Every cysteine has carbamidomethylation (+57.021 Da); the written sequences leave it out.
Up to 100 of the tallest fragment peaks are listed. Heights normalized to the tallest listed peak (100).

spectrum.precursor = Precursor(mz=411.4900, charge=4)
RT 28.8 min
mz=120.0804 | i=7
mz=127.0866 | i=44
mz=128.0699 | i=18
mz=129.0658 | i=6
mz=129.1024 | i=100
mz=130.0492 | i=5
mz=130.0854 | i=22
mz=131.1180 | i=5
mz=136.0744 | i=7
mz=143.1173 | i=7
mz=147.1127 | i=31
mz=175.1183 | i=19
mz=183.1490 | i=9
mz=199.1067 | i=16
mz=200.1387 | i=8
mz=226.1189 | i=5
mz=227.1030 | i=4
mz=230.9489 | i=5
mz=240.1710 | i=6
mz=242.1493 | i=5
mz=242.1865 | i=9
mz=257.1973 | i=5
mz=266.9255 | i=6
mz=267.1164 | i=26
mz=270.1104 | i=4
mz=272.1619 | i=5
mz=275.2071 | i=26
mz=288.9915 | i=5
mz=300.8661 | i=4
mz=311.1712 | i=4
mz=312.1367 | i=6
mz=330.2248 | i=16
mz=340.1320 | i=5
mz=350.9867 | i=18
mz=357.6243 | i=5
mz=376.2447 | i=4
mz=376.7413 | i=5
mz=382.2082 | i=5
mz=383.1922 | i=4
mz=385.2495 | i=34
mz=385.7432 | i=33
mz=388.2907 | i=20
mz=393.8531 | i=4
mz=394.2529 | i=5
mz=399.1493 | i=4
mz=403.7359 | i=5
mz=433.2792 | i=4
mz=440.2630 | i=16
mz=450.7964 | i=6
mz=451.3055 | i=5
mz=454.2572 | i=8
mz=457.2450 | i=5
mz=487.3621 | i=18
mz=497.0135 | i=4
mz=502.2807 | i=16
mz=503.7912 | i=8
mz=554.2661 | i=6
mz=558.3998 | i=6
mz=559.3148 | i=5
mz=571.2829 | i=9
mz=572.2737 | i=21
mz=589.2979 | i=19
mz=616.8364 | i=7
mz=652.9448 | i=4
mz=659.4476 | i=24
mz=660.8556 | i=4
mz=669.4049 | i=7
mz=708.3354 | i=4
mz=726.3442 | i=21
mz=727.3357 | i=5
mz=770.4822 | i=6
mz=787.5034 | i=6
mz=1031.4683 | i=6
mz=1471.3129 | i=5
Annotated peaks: 147.1127 = y(1), 275.2071 = y(2), 388.2907 = y(3), 487.3621 = y(4), 558.3998 = y(5), 659.4476 = y(6), 330.2248 = y(6)^2, 787.5034 = y(7), 394.2529 = y(7)^2, 450.7964 = y(8)^2, 300.8661 = y(8)^3, 129.1024 = y(1)-H2O, 130.0854 = y(1)-NH3, 257.1973 = y(2)-H2O, 770.4822 = y(7)-NH3, 385.2495 = y(7)-H2O^2, 385.7432 = y(7)-NH3^2, 226.1189 = b(2)-NH3, 726.3442 = b(6)-NH3, 272.1619 = internal TAV
Best candidate: [Carbamyl]-KAQEDKLQTAVLKK (probable)
Error: -6.4 ppm
Intensity explained: 46%
Backbone bonds with an ion: 8 of 13
From protein: Caldesmon (CALD1, Q05682)
Protein positions: 422-435
Neutral mass: 1641.931 Da

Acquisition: Origin (species): Homo sapiens. Sample details: material: saphenous vein tissue; clinical group: normal saphenous vein; extract: 4 M guanidine hydrochloride extract. Digestion enzyme: trypsin. The fragments were produced by HCD.